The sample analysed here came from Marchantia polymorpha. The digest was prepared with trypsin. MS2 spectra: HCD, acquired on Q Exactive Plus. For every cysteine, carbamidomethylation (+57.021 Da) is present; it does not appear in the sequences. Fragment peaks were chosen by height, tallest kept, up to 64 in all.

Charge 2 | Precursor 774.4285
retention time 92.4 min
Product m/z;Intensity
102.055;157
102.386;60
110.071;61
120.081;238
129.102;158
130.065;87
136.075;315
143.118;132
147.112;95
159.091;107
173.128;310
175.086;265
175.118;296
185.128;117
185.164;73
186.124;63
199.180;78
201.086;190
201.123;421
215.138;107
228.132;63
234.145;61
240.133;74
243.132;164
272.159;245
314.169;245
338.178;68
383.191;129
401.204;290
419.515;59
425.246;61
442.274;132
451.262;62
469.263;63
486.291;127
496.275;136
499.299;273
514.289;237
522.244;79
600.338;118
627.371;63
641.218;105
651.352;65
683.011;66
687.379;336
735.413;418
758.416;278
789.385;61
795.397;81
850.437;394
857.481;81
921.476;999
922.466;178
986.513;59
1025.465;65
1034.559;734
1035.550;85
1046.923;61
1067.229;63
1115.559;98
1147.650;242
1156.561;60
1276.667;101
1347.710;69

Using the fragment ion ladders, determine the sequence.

Converting the precursor at m/z 774.4285 (2+) to neutral mass gives 1546.842 Da.

y ladder, starting at 19.018 for water plus a proton, read from the C-terminus:
y1 175.118: +156.100 = R
y2 338.178: +163.060 = Y
y3 451.262: +113.084 = L/I
y ion 735.413: +284.151 = a gap consistent with Q + R
y ion 850.437: +115.024 = D
y ion 921.476: +71.039 = A
y ion 1034.559: +113.083 = L/I
y ion 1147.650: +113.091 = L/I
y ion 1347.710: +200.060 = a gap consistent with A + E
Difference between MH+ and the last y ion: 200.14 = an unresolved gap

b ladder, read from the N-terminal end, beginning with a proton (1.007):
b2 201.123: +200.116 = a gap consistent with L/I + S, or T + V
b3 272.159: +71.036 = A
b4 401.204: +129.045 = E
b5 514.289: +113.085 = L/I
b6 627.371: +113.082 = L/I

Sequence with mass gaps: <gap 200.116>AELLAD<gap 284.151>LYR. L stands for leucine or isoleucine, which have the same mass.

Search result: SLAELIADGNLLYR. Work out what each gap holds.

200.116 = SL (calculated 200.116)
284.151 = GNL (calculated 284.148)
The peptide's calculated mass is 1546.836 Da.

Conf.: very strong, 99%
Ion assignments: y1 at 175.118 | y2 at 338.178 | y3 at 451.262 | y6 at 735.413 | y7 at 850.437 | y8 at 921.476 | y9 at 1034.559 | y10 at 1147.650 | y11 at 1276.667 | y12 at 1347.710 | b2 at 201.123 | b3 at 272.159 | b4 at 401.204 | b5 at 514.289 | b6 at 627.371 | b4-H2O at 383.191 | b5-H2O at 496.275 | a2 at 173.128 | a5 at 486.291 | internal-LA at 185.128 | internal-AE at 201.086 | internal-EL-CO at 215.138 | internal-NL at 228.132 | internal-EL at 243.132 | internal-LAE at 314.169 | imm. E at 102.055 | imm. Y at 136.075